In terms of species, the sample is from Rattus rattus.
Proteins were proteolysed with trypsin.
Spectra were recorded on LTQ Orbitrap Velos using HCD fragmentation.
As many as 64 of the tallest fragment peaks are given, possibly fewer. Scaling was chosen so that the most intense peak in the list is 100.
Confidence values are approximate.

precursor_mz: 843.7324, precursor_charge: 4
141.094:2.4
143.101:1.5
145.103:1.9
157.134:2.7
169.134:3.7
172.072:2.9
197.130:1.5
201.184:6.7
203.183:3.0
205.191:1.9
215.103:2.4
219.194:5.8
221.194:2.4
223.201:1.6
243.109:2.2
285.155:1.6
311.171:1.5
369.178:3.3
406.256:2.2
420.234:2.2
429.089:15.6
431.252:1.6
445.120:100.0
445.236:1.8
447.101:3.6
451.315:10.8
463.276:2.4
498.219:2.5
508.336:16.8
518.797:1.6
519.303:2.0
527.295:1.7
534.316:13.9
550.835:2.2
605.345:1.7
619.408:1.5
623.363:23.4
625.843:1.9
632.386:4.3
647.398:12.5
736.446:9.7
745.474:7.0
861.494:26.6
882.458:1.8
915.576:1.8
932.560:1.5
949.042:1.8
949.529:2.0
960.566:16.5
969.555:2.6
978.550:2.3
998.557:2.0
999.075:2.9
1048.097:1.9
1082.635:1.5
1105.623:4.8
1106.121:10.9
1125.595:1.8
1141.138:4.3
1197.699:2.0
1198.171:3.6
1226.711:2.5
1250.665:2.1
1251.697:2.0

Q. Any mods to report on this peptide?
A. Yes, it bears an iTRAQ 8-plex tag on the N-terminus and an iTRAQ 8-plex tag on K28.

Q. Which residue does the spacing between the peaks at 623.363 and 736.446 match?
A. The spacing of 113.083 matches leucine or isoleucine (L/I), whose residue mass is 113.084.

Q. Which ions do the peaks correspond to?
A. 169.13 is VP-28 internal | 172.07 is GN internal | 197.13 is VP internal | 215.10 is VD internal | 243.11 is GNA internal | 285.16 is LGN internal | 369.18 is PVGD internal | 406.26 is b1 | 451.32 is y1 | 463.28 is b2 | 498.22 is PVGDE internal | 508.34 is y2 | 534.32 is b3 | 605.35 is y3-18 | 619.41 is a4 | 623.36 is y3 | 647.40 is b4 | 736.45 is y4 | 861.49 is b6 | 932.56 is a7 | 949.04 is b16^2 | 949.53 is y16-17^2 | 960.57 is b7 | 978.55 is y7 | 998.56 is b17^2 | 999.08 is b17^2 13C | 1048.10 is b18^2 | 1105.62 is b19^2 | 1106.12 is b19^2 13C | 1141.14 is b20^2 | 1197.70 is b21^2 | 1198.17 is y21-17^2

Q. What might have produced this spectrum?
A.
1. [+304.2054]-TGAIVDVPVGDELLGRVVDALGNAIDGK[+304.2054] (very strong, 99%)

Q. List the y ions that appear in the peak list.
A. y1, y2, y3, y4 and y7.

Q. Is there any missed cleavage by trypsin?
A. Yes; the enzyme missed 1, after R16.